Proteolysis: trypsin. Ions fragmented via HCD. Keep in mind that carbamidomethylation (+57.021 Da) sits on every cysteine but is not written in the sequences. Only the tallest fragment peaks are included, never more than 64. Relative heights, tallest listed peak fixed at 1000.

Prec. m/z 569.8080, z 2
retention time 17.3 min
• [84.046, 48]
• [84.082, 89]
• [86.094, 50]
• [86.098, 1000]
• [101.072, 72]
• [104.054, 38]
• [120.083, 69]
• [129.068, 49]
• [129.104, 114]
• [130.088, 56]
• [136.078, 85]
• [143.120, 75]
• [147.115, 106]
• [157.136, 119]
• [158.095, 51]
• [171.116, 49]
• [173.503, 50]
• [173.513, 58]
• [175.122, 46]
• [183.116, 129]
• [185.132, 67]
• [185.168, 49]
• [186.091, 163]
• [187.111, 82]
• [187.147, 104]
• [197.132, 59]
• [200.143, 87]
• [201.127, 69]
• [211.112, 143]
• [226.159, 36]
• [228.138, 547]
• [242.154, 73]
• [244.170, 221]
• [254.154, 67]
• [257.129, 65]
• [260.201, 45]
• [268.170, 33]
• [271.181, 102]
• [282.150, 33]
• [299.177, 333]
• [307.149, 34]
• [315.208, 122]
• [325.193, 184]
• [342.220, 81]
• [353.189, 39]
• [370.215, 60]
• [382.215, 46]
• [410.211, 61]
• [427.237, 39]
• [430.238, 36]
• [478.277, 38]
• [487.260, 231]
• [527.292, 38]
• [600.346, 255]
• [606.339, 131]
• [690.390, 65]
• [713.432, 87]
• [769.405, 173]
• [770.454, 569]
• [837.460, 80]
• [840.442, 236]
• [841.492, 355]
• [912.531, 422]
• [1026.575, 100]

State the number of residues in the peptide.
Residue count: 12.

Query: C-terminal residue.
Lysine, i.e. K.

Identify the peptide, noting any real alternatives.
GAGLAYGASMLK
Assignment confidence: 0.99

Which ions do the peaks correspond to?
immonium K-NH3	84.082
immonium L/I	86.098
a2	101.072
immonium M	104.054
b2	129.068
y1-H2O	129.104
y1-NH3	130.088
immonium Y	136.078
y1	147.115
a3	158.095
b3	186.091
internal AGL	242.154
y2	260.201
a4	271.181
b4	299.177
a5	342.220
b5	370.215
y4	478.277
y6	606.339
y7	769.405
y8	840.442